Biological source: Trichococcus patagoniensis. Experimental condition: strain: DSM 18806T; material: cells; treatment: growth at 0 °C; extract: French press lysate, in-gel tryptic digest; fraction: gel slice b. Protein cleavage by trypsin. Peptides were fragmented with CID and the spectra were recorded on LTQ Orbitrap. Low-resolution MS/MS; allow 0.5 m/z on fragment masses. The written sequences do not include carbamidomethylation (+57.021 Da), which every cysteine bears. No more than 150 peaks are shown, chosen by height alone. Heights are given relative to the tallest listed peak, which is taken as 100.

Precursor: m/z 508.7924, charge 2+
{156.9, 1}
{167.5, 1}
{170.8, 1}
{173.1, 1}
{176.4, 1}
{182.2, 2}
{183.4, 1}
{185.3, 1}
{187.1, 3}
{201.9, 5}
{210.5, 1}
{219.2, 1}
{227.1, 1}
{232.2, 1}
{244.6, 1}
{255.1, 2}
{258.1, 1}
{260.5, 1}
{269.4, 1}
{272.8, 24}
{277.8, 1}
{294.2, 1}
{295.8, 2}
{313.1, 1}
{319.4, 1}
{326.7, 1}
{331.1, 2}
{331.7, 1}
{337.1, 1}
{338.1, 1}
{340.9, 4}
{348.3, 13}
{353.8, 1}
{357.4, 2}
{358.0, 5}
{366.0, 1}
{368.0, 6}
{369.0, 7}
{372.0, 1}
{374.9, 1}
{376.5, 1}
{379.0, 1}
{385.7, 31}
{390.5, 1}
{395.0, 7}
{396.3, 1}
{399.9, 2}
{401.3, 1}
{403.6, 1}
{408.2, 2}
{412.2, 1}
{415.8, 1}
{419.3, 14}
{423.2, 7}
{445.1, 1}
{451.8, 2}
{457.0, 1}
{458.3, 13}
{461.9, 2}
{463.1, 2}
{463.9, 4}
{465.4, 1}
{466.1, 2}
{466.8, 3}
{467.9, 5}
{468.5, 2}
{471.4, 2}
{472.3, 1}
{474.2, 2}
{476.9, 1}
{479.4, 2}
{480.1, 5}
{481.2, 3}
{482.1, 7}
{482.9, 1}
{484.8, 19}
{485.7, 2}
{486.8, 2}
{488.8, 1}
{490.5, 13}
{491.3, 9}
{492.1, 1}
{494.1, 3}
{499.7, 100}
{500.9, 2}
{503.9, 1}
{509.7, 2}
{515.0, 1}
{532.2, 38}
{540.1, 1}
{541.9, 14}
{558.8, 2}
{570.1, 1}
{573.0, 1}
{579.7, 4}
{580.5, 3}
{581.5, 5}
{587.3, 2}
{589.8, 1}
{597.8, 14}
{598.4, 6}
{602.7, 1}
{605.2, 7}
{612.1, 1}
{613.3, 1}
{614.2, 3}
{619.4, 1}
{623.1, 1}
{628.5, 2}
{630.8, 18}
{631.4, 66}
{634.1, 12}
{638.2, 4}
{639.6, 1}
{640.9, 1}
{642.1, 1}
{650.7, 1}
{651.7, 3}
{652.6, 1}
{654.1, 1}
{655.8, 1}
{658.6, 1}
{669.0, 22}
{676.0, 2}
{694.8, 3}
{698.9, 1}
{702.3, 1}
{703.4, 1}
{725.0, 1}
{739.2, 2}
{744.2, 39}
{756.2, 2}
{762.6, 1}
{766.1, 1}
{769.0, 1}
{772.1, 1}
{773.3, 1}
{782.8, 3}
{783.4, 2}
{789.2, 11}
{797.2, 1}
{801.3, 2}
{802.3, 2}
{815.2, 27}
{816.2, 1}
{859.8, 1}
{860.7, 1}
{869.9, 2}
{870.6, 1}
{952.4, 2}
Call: SNAIVLANSK, 0.99
Mods: none; Precursor error: +4.0 ppm; Cleavages seen: 6 of 9; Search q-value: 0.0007; Organism: Trichococcus patagoniensis
Marked peaks: y4 (419.3); y5 (532.2); y6 (631.4); y7 (744.2); y8 (815.2); b2 (201.9); b3 (272.8); b4 (385.7); b5 (484.8); b7 (669.0); b4-H2O (368.0); b4-NH3 (369.0); a4 (358.0); prec-H2O++ (499.7); b5 isotope (485.7); y8 isotope (816.2)